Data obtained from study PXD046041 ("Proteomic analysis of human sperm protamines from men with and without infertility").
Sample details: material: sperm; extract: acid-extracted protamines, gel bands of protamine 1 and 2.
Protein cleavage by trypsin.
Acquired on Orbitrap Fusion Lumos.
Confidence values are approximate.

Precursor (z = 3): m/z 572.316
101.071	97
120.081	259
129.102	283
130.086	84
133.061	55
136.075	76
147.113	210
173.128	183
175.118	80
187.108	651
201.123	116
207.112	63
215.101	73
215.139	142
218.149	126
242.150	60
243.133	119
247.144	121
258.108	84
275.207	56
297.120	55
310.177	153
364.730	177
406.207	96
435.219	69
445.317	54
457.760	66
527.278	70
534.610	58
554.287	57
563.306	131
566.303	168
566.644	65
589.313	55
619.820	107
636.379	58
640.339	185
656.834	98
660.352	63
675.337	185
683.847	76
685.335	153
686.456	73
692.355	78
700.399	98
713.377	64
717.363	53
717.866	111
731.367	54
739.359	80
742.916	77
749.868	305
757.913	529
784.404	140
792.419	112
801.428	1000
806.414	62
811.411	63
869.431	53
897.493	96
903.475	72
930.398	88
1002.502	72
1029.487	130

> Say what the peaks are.
147.113 = y1 +K, 275.207 = y2 +K, 445.317 = y4 +GL, 686.456 = y6 +LQ, 700.399 = y12(2+), 757.913 = y13(2+) +D, 801.428 = y14(2+) +S, 201.123 = b2 +LS, 1029.487 = b9, 129.102 = y1-H2O, 130.086 = y1-NH3, 792.419 = y14-H2O(2+), 173.128 = a2, 566.644 = p-NH3(3+), 101.071 = immonium Q

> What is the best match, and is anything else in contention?
LSDEEREAVLQGLKK (99%)
Probable second peptide in the scan: GRLPSEFSQFPHGQK, 3+, precursor 572.29. Ions: 566.303 = y5, 640.339 = b6, 713.377 = y6, 1002.502 = b9